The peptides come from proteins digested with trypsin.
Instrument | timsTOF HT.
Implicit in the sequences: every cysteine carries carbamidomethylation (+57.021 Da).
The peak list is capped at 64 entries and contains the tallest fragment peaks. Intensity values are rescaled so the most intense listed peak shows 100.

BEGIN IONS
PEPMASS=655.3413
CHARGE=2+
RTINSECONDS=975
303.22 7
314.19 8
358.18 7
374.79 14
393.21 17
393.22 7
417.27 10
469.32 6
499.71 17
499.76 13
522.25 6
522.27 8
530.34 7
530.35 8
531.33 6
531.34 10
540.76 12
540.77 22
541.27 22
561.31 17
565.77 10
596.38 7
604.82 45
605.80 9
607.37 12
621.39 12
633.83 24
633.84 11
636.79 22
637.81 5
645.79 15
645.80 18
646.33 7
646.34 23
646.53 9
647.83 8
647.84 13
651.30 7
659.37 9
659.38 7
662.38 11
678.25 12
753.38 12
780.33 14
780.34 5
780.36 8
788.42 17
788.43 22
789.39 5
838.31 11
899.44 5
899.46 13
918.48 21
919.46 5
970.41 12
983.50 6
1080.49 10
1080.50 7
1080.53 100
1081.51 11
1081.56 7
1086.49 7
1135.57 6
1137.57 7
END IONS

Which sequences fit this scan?
TKYEEEINKR
Reliability: very high, 99%
Alternative assignments: none found

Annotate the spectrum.
303.22 = y2, 393.22 = b3, 522.25 = b4, 530.35 = y4, 540.77 = y8²⁺, 541.27 = y8²⁺ M+1, 604.82 = y9²⁺, 646.34 = prec-H2O²⁺, 651.30 = b5, 659.38 = y5, 780.34 = b6, 788.43 = y6, 899.46 = y7-H2O, 1080.53 = y8, 1135.57 = b9

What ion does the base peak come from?
You are looking at y8 at m/z 1080.53, which corresponds to the last 8 residues (YEEEINKR), charge 1+.